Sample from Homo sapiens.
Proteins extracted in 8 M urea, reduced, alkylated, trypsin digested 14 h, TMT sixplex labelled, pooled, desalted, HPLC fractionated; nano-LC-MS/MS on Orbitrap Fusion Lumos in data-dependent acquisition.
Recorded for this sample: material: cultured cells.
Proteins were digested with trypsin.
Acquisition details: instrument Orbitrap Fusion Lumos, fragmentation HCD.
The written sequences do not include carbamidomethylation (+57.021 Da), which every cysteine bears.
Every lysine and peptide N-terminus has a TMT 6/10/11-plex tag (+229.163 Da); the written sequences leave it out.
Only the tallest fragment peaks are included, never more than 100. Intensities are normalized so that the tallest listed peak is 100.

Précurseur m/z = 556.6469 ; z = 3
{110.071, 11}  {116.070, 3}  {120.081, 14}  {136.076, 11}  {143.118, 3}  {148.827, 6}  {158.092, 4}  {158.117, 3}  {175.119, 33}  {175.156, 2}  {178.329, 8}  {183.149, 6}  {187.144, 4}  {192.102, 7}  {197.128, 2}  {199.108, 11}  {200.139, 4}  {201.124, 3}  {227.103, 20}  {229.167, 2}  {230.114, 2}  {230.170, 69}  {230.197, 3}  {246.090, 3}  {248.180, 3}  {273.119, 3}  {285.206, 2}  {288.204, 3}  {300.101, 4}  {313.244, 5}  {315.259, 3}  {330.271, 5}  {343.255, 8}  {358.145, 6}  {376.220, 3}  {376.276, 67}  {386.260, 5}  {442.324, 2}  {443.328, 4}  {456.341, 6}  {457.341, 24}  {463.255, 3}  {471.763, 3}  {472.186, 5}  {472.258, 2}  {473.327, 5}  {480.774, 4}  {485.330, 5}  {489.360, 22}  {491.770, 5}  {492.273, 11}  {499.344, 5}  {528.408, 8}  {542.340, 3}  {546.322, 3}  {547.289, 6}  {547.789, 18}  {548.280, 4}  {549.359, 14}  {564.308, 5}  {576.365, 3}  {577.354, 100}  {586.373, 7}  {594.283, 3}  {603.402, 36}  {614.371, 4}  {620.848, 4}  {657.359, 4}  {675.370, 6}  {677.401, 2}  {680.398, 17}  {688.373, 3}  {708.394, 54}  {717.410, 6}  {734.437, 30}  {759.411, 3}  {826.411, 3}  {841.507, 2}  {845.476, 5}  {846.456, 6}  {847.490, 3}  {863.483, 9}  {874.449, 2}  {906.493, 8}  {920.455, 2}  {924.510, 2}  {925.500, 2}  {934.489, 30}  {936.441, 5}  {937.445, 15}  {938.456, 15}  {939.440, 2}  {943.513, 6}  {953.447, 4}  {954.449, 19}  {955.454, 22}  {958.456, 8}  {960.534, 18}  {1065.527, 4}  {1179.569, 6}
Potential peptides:
#1 IFAM[Oxidation]PMQDIK (confidence 90%)
PTMs: oxidation on M4; Matched intensity: 33%; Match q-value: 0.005; Protein match: Melanoma antigen preferentially expressed in tumors (PRAME, P78395); Location: 215-224
Fragment matches:
376.28 y1
489.36 y2
863.48 y5
960.53 y6
480.77 y6++
343.26 b1
708.39 b4
1179.57 b8
586.37 y3-H2O
845.48 y5-H2O
846.46 y5-NH3
943.51 y6-NH3
471.76 y6-H2O++
472.26 y6-NH3++
315.26 a1
680.40 a4
472.19 internal-PMQD
120.08 Imm-F
230.17 tag ion